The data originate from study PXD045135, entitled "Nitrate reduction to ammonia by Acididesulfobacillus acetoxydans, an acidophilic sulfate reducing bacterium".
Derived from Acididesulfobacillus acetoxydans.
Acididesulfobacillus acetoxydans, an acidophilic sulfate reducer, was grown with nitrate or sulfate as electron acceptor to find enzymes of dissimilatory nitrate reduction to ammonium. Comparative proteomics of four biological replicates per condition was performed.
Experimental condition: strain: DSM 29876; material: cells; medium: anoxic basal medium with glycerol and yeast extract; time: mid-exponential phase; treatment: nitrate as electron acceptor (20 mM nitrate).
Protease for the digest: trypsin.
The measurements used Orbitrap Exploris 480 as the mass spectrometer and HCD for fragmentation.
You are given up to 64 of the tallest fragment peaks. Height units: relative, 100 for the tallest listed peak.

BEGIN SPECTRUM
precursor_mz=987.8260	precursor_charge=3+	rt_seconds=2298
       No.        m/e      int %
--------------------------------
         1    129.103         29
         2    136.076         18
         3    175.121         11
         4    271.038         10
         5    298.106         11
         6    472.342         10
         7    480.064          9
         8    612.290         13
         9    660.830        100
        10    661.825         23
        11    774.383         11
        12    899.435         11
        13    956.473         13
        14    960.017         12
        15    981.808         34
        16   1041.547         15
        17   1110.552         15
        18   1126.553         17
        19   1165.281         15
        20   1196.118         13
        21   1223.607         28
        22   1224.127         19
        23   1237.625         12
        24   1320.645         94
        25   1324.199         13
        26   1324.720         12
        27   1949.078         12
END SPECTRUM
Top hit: EGESLGGIMEVQALNLPPGLGSHAQWDR - 60%
Annotation: 175.121 y1, 899.435 y7, 1126.553 y10, 1223.607 y11, 612.290 y11++, 1320.645 y12, 660.830 y12++, 774.383 y14++, 298.106 b3-H2O, 981.808 prec-H2O+++